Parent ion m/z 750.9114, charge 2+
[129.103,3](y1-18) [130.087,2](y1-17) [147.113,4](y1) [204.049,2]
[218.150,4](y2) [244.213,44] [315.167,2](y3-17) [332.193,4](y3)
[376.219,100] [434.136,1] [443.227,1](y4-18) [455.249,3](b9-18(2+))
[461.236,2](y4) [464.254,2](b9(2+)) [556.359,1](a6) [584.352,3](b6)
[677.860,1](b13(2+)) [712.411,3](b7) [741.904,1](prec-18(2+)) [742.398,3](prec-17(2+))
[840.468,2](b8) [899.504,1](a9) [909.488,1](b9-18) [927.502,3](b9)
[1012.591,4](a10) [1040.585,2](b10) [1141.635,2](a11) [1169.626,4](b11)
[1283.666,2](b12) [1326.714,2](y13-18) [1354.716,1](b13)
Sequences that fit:
* RVATGVQQSIENAK 99%
Chemical formula: C62H109N21O22; Matched intensity: 30%; Bond coverage: 8 of 13; Precursor neutral mass: 1499.808 Da

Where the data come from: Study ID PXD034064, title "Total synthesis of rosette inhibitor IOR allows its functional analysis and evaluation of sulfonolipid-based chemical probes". The study examines the function and protein binding partners of the bacterial sulfonolipid IOR-1A, an inhibitor of rosette formation in the choanoflagellate Salpingoeca rosetta. Synthetic photoaffinity IOR probes were applied to live cells or lysates of S. rosetta and of the bacteria Algoriphagus machipongonensis and Echinicola pacifica. After UV crosslinking, probe-bound proteins were enriched and identified by chemical proteomics. The peptides result from digestion with trypsin.